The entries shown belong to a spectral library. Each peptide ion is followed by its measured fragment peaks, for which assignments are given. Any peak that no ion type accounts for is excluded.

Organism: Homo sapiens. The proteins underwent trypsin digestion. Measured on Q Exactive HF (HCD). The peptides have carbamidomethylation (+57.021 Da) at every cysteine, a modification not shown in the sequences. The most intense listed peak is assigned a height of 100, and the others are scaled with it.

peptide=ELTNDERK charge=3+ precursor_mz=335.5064
74.061 50 y1++
84.045 32 immonium E-H2O
84.081 100 immonium K-NH3
86.097 76 immonium L/I
87.056 6 immonium N
88.040 10 immonium D
102.055 15 a1+
112.087 7 immonium R-NH3
129.102 68 y1-H2O+
130.087 11 y1-NH3+
147.113 30 y1+
207.627 8 y3-H2O++
215.140 8 a2+
225.124 7 b2-H2O+
274.144 6 y4++
303.215 7 y2+
331.169 15 y5++
373.180 8 y6-NH3++
381.691 34 y6++
432.255 13 y3+
547.283 16 y4+
644.300 7 y5-NH3+
661.324 8 y5+
Confidence: 99%